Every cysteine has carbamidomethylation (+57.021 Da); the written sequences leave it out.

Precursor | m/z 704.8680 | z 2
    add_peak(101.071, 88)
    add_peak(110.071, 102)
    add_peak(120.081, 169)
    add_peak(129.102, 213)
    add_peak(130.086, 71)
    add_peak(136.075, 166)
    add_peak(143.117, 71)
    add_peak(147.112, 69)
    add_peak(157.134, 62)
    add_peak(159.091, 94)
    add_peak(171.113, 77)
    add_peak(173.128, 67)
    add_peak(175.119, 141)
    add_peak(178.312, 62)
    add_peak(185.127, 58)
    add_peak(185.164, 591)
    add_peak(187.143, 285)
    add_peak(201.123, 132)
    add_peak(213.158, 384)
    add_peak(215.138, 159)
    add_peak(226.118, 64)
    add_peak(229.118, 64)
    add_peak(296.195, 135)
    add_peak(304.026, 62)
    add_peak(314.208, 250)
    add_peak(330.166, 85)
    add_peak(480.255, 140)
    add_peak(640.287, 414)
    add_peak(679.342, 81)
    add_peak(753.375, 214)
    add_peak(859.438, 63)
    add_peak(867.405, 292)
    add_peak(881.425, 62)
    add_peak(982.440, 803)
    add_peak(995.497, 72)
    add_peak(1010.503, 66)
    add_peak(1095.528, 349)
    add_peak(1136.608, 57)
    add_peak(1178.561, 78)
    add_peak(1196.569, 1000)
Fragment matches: 175.119 = y1 +R, 480.255 = y4 +TGF, 640.287 = y5 +C, 753.375 = y6 +L, 867.405 = y7 +N, 982.440 = y8 +D, 1095.528 = y9 +L, 1196.569 = y10 +T, 213.158 = b2 +LV, 314.208 = b3 +T, 1178.561 = y10-H2O, 296.195 = b3-H2O, 185.164 = a2, 173.128 = internal-VT-CO, 187.143 = internal-TL-CO, 201.123 = internal-VT, 215.138 = internal-TL, 229.118 = internal-LD, 330.166 = internal-TLD, 120.081 = F immonium
Top hit: LVTLDNLCTGFR [almost certain, 99%]
Mods: only the fixed ones | Molecular formula: C61H101N17O19S | Mass error: +2.4 ppm | Bond coverage: 8 of 11 | Protein match: UDP-glucose 4-epimerase (JAZ07_15080, A0A9E4KDQ3) | Position in protein: 30-41 | Residues the ladder does not order: L1-V2, T9-F11

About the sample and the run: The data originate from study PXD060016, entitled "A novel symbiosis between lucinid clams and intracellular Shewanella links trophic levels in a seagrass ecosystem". Sample conditions: organism: Loripes orbiculatus with symbionts (Candidatus Thiodiazotropha taylori, Shewanella sp.); material: gill tissue; setting: intertidal seagrass sediment. Protease: trypsin. MS/MS on Q Exactive HF, fragmentation by HCD.